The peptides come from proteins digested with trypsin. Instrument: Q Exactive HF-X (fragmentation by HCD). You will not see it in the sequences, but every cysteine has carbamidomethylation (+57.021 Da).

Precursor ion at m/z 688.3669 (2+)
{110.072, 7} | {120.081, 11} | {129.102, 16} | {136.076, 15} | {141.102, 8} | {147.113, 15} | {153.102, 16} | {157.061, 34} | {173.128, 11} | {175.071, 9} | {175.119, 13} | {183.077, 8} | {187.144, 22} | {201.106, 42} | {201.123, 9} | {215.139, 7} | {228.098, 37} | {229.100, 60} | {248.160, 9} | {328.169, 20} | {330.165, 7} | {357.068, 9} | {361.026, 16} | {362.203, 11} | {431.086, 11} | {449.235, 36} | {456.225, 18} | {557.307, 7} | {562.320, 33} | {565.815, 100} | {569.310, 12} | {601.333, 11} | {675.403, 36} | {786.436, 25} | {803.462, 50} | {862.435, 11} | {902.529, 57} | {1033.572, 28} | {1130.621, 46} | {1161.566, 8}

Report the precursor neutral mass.
1374.719 Da, obtained as 2 × (m/z − 1.00728).

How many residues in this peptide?
Its length is 13 residues.

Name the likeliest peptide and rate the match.
  SSAPMVQILSNTK (0.99)

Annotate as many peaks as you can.
147.11 → y1
248.16 → y2
362.20 → y3
449.24 → y4
562.32 → y5
675.40 → y6
803.46 → y7
902.53 → y8
1033.57 → y9
1130.62 → y10
565.82 → y10 2+
601.33 → y11 2+
175.07 → b2
129.10 → y1-H2O
786.44 → y7-NH3
557.31 → y10-NH3 2+
157.06 → b2-H2O
228.10 → b3-H2O
173.13 → internal-LS-CO
201.11 → internal-PM-CO
201.12 → internal-LS
229.10 → internal-PM
328.17 → internal-PMV
456.23 → internal-PMVQ
569.31 → internal-PMVQI

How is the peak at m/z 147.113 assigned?
m/z 147.113 represents y1, namely the last residue (K), charge 1+.

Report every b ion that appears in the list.
b2.

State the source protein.
histidinol-phosphate transaminase (A0A0F7SUF0), residues 259 to 271.